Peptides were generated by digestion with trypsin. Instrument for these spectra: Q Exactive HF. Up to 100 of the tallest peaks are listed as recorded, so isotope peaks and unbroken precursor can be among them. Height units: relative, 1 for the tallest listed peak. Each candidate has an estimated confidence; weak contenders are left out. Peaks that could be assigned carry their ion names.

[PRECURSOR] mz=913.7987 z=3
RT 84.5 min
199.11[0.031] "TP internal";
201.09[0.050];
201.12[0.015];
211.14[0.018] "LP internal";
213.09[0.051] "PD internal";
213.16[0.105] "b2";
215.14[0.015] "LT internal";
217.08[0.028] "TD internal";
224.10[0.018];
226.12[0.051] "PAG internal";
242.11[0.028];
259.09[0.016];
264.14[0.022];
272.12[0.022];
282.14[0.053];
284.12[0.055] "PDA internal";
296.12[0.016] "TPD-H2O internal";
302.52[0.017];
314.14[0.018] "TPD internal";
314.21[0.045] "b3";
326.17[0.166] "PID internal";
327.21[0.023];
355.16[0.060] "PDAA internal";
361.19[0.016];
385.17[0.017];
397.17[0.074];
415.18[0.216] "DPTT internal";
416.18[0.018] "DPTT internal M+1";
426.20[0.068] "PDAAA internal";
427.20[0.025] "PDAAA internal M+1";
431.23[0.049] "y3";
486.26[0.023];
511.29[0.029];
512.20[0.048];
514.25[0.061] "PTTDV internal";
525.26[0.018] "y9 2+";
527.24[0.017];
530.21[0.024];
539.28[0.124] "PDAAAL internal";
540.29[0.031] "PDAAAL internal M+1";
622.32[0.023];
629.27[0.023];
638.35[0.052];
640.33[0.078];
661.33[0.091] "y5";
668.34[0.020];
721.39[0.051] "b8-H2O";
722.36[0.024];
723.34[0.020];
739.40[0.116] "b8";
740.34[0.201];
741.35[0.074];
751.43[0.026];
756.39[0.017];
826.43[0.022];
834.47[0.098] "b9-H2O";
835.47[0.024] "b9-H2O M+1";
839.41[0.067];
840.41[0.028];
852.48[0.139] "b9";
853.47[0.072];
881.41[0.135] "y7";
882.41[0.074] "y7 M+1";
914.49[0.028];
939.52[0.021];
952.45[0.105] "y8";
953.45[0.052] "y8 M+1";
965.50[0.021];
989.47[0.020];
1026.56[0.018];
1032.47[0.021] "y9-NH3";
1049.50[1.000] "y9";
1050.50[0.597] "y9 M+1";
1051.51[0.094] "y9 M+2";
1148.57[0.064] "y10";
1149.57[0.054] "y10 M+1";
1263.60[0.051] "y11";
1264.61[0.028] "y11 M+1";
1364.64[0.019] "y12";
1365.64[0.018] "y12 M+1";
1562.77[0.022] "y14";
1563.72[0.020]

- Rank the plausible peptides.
  VLTPDAAALPIDPTTDVPAGYTEQQR (prob. 99%)

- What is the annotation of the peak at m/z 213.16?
  m/z 213.16 = b2; the first 2 residues (VL), charge 1+.

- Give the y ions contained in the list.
  y3, y5, y7, y8, y9, y10, y11, y12 and y14.

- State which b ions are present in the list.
  b2, b3, b8 and b9.

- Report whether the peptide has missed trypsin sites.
  None present.